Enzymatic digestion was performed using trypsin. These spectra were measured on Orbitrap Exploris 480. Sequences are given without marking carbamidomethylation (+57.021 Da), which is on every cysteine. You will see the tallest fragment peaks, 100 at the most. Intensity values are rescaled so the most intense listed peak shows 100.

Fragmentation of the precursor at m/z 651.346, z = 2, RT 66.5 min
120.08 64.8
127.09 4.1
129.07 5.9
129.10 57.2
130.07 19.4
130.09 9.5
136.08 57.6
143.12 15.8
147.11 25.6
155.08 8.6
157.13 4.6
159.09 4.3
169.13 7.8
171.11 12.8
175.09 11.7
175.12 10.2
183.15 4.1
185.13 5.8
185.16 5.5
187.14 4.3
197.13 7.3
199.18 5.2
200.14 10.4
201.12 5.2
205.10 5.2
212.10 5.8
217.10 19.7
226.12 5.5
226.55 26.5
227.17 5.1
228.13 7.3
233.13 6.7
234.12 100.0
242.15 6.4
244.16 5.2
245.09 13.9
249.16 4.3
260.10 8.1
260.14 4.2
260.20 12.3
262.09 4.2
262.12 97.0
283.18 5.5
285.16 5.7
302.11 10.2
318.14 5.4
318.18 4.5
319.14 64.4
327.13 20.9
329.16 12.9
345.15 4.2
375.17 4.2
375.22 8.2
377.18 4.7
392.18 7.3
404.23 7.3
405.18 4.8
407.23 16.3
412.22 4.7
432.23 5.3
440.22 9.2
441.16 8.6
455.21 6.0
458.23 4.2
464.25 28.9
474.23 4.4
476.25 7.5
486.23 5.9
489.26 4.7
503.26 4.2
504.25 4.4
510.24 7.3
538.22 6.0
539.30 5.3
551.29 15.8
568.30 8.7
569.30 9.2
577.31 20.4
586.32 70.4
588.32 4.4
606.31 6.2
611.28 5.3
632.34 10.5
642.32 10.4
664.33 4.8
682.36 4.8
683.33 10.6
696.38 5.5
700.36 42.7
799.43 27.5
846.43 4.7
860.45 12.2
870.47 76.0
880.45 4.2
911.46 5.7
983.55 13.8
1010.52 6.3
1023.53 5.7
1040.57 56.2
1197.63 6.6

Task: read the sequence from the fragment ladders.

In neutral form, the 2+ precursor at m/z 651.346 has a mass of 1300.677 Da.

The y series is read from the C-terminus and starts from water plus a proton (19.018):
y1 147.11: +128.09 = K
y2 260.20: +113.09 = L/I
y3 375.22: +115.02 = D
y4 489.26: +114.04 = N
y5 586.32: +97.06 = P
y6 700.36: +114.04 = N
y7 799.43: +99.07 = V
y8 870.47: +71.04 = A
y9 983.55: +113.08 = L/I
y10 1040.57: +57.02 = G
Last y ion to MH+: 261.11 = a gap that may be F + N (this step gives no order)

b ladder from the N-terminus, baseline proton = 1.007:
b2 262.12: +261.11 = a gap that may be F + N (this step gives no order)
b3 319.14: +57.02 = G
b5 503.26: +184.12 = a gap that may be A + L/I (this step gives no order)

So far the sequence reads <gap 261.11>GLAVNPNDLK, with masses in place of the unread parts. L is written for L/I.

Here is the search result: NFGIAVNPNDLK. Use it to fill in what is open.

261.11 = NF (calculated 261.111)
Its calculated mass is 1300.678 Da, and the precursor gives 1300.677.

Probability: 99%
Fragment matches: 120.08 [F immonium], 129.10 [y(1)-18], 130.09 [y(1)-17], 143.12 [internal GI-28], 147.11 [y(1)], 157.13 [internal IA-28], 171.11 [internal GI], 185.13 [internal IA], 205.10 [internal FG], 212.10 [internal NP], 234.12 [a(2)], 242.15 [internal GIA], 245.09 [b(2)-17], 260.20 [y(2)], 262.12 [b(2)], 285.16 [internal AVN], 302.11 [b(3)-17], 318.18 [internal FGI], 319.14 [b(3)], 327.13 [internal PND], 375.22 [y(3)], 440.22 [internal PNDL], 486.23 [b(5)-17], 489.26 [y(4)], 503.26 [b(5)], 568.30 [y(5)-18], 569.30 [y(5)-17], 586.32 [y(5)], 682.36 [y(6)-18], 683.33 [y(6)-17], 700.36 [y(6)], 799.43 [y(7)], 870.47 [y(8)], 983.55 [y(9)], 1040.57 [y(10)]